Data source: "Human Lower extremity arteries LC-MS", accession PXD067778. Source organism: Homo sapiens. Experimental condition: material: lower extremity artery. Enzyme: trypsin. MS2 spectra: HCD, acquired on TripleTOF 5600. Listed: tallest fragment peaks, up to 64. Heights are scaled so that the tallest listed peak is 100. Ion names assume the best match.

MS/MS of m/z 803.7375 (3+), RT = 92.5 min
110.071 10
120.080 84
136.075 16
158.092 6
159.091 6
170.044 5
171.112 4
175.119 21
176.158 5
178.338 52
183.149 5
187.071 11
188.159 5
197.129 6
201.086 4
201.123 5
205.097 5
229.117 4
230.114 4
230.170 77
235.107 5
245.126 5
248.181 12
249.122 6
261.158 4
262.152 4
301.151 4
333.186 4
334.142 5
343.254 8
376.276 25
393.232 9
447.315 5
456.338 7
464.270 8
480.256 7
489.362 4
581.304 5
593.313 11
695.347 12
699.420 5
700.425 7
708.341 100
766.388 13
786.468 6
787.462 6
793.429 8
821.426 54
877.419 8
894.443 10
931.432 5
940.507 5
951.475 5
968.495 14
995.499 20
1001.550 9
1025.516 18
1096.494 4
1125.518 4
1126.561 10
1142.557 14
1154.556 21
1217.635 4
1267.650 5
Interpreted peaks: 120.080 (immonium F), 136.075 (immonium Y), 158.092 (y1-NH3), 175.119 (y1), 187.071 (GE internal), 201.086 (AE internal), 201.123 (DI-CO internal), 205.097 (FG internal), 229.117 (DI internal), 230.114 (TQ internal), 230.170 (tag ion), 245.126 (y2-NH3), 249.122 (FT internal), 261.158 (IF internal), 262.152 (y2), 301.151 (TQA internal), 333.186 (y3), 334.142 (FGE internal), 393.232 (b1), 464.270 (b2), 480.256 (y4), 581.304 (y5), 593.313 (b3), 695.347 (y6), 708.341 (b4), 766.388 (y7), 793.429 (a5), 821.426 (b5), 877.419 (y8-NH3), 894.443 (y8), 968.495 (b6), 995.499 (y9), 1025.516 (b7), 1126.561 (a8), 1142.557 (y10), 1154.556 (b8), 1267.650 (b9)
Suggested sequence: [TMT6plex]-YAEDIFGELFTQANTFASR
Reliability: 0.99
Modifications: a TMT 6/10/11-plex tag on the N-terminus | Formula: C107[13C]4H162N25[15N]O34 | Monoisotopic mass: 2408.1851 Da | Precursor error: +2.3 ppm | Explained intensity: 73% | Bond coverage: 18 of 18 | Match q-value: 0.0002 | Protein's organism: Homo sapiens | Neutral mass: 2408.191 Da | Residues whose order the peaks leave open: none